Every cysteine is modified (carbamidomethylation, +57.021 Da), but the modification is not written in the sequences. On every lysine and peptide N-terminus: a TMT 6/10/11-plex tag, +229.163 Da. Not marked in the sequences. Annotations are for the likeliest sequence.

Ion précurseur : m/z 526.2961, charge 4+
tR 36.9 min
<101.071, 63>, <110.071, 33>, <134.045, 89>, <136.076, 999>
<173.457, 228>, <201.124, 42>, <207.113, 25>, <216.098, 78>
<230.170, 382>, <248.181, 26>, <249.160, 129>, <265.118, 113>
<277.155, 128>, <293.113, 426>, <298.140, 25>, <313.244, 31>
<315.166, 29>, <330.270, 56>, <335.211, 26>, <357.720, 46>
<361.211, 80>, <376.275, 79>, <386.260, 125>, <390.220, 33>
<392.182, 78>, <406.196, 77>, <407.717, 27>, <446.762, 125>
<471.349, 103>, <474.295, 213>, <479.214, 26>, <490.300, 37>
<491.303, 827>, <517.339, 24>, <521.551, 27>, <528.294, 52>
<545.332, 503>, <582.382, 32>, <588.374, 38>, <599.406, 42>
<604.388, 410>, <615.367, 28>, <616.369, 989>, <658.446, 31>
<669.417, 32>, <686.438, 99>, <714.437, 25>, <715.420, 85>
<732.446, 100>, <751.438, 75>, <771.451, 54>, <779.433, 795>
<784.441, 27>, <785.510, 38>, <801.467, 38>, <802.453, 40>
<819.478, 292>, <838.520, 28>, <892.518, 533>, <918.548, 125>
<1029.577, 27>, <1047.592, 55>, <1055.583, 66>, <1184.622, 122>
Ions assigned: 134.045 y1, 491.303 y2, 604.388 y3, 732.446 y4, 819.478 y5, 918.548 y6, 1047.592 y7, 361.211 b1, 474.295 b2, 545.332 b3, 616.369 b4, 779.433 b5, 892.518 b6, 1055.583 b7, 1184.622 b8, 714.437 y4-H2O, 715.420 y4-NH3, 357.720 y4-H2O 2+, 801.467 y5-H2O, 802.453 y5-NH3, 1029.577 y7-H2O, 517.339 a3, 588.374 a4, 751.438 a5, 216.098 SQ internal, 249.160 YL-CO internal, 265.118 YE-CO internal, 277.155 YL internal, 293.113 YE internal, 315.166 VSQ internal, 392.182 YEV internal, 406.196 LYE internal, 471.349 LK internal, 479.214 YEVS internal, 599.406 QLK internal, 686.438 SQLK internal, 101.071 imm. Q, 136.076 imm. Y, 230.170 tag ion
Putative peptide: MLAAYLYEVSQLKD
Certainty: confident, 99%
Competing matches: n/a
Mods: only the fixed ones
Molecular formula: C91[13C]8H158N18[15N]2O27S
Precursor error: +0.8 ppm
Bonds covered: 13 of 13
Source protein: Cytosolic non-specific dipeptidase (CNDP2, Q96KP4)
Location: 462-475
Protein's organism: Homo sapiens
Neutral mass: 2101.155 Da
Stretches of unproven order: none

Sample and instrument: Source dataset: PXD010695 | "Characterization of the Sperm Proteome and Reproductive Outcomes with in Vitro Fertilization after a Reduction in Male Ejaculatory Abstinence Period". The specimen is from Homo sapiens. Cleaved with trypsin. The fragmentation method was HCD, and the measurements were made on Orbitrap Fusion.